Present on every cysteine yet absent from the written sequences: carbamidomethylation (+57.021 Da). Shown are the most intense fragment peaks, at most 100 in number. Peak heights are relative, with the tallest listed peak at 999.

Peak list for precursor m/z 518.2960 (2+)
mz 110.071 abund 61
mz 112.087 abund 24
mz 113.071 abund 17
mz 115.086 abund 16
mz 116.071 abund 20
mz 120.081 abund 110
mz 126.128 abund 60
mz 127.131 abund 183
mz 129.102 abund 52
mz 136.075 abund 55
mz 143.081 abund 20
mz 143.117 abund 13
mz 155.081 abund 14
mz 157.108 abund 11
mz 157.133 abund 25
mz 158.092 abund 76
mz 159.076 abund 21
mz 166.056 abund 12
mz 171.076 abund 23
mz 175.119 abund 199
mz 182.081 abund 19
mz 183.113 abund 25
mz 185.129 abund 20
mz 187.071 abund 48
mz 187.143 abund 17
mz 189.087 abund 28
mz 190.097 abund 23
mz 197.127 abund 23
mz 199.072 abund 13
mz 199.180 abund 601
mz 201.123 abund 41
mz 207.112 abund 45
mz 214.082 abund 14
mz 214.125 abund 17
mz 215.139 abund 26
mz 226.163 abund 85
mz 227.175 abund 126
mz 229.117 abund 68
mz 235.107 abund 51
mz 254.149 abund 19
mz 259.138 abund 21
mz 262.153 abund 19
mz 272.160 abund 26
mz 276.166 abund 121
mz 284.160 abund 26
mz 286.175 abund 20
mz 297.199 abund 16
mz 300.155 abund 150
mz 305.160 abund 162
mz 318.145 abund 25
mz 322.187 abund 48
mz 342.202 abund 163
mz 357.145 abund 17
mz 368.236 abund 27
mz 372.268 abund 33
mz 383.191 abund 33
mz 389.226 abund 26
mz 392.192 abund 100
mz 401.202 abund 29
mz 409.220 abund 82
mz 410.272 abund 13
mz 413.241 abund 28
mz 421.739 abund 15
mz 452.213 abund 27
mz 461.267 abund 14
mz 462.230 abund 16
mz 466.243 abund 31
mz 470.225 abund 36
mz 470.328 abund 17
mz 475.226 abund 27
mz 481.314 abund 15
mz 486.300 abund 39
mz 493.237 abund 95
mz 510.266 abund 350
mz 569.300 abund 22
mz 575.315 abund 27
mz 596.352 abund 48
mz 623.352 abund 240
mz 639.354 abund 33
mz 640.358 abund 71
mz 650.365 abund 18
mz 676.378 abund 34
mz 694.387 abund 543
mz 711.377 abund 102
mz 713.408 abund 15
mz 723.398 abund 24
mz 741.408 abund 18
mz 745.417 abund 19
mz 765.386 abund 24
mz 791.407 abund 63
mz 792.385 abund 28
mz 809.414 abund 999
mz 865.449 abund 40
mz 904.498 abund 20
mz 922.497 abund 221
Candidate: LLDAITSFR
P(correct): 0.99
Runners-up: nothing close
Modifications: none
Mass error: +1.4 ppm
Matched intensity: 73%
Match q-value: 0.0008
Protein: Nicotinate phosphoribosyltransferase (KCV87_15480, A0AA45R712)
Residues: 65-73
Protein's organism: Actinosynnema pretiosum
Precursor neutral mass: 1034.577 Da
Annotation: imm R-NH3 (112.087); imm F (120.081); y1-H2O (157.108); internal AI-CO (157.133); y1-NH3 (158.092); internal DA-CO (159.076); internal TS-H2O (171.076); y1 (175.119); internal AI (185.129); internal DA (187.071); internal IT-CO (187.143); internal TS (189.087); internal IT-H2O (197.127); a2 (199.180); internal LD-CO (201.123); internal SF-CO (207.112); internal IT (215.139); b2 (227.175); internal LD (229.117); internal SF (235.107); internal AIT (286.175); internal LDA (300.155); y2-NH3 (305.160); y2 (322.187); b3 (342.202); y3-NH3 (392.192); internal DAIT (401.202); y3 (409.220); b4 (413.241); y4-NH3 (493.237); y4 (510.266); y5 (623.352); y6-H2O (676.378); y6 (694.387); y7-H2O (791.407); y7-NH3 (792.385); y7 (809.414); y8 (922.497)

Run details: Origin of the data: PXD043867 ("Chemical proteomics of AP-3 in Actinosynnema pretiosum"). Origin (species): Actinosynnema pretiosum. Digestion protease: trypsin. Instrument: Orbitrap Fusion Lumos (fragmentation by HCD).